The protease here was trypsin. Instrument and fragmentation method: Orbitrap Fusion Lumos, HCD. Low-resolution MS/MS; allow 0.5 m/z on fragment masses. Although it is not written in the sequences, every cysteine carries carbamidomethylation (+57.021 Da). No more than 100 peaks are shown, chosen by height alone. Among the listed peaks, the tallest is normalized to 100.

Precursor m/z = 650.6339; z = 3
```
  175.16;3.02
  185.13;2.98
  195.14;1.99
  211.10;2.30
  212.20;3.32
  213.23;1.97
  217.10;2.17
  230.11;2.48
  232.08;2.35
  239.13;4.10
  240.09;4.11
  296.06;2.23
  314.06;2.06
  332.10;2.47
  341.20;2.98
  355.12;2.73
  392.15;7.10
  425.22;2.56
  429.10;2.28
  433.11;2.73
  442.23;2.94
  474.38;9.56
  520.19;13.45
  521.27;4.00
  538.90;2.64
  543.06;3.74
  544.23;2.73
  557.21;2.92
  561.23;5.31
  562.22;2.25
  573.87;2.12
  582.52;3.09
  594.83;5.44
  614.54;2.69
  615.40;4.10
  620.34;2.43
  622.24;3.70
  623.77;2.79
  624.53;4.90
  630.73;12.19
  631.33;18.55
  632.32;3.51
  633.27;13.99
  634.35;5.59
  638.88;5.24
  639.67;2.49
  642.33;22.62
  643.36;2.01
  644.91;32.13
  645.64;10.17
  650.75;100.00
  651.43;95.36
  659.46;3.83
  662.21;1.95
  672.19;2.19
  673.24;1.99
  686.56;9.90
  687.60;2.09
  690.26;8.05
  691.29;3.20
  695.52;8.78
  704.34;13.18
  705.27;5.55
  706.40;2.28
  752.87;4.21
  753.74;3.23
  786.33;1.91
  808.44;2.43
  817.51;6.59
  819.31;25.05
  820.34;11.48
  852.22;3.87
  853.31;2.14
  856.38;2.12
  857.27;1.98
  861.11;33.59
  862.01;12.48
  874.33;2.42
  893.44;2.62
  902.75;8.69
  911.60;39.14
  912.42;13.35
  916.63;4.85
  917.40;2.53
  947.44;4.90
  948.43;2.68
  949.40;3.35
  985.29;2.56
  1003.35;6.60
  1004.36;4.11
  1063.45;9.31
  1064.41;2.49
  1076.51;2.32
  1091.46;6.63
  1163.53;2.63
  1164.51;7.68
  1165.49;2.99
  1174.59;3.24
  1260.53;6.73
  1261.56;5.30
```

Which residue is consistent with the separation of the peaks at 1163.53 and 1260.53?
That is a gap of 97.00, so it matches proline (P) (residue mass 97.05).

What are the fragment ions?
  175.16 y1 +R
  232.08 y2 +G
  392.15 y3 +C
  520.19 y4 +Q
  633.27 y5 +L
  704.34 y6 +A
  819.31 y7 +D
  947.44 y8 +K
  474.38 y8(2+)
  1076.51 y9 +E
  538.90 y9(2+)
  1163.53 y10 +S
  1260.53 y11 +P
  630.73 y11(2+)
  695.52 y12(2+) +E
  752.87 y13(2+) +D
  817.51 y14(2+) +E
  861.11 y15(2+) +S
  911.60 y16(2+) +T
  230.11 b2 +KT
  561.23 b5 +SED
  690.26 b6 +E
  874.33 b8 +PS
  1003.35 b9 +E
  623.77 b11(2+) +KD
  659.46 b12(2+) +A
  212.20 b2-H2O
  856.38 b8-H2O
  644.91 parent-H2O(3+)
  521.27 y4 iso1
  562.22 b5 iso1
  634.35 y5 iso1
  691.29 b6 iso1
  705.27 y6 iso1
  820.34 y7 iso1
  948.43 y8 iso1
  1004.36 b9 iso1
  1261.56 y11 iso1

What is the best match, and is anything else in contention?
KTSEDEPSEKDALQCGR
How sure: firm

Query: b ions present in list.
b2, b5, b6, b8, b9, b11 and b12.

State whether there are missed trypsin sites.
Missed sites: 2, after K1 and K10.

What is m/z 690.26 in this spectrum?
The peak at m/z 690.26 is the ion b6, which here means the first 6 residues (KTSEDE), charge 1+.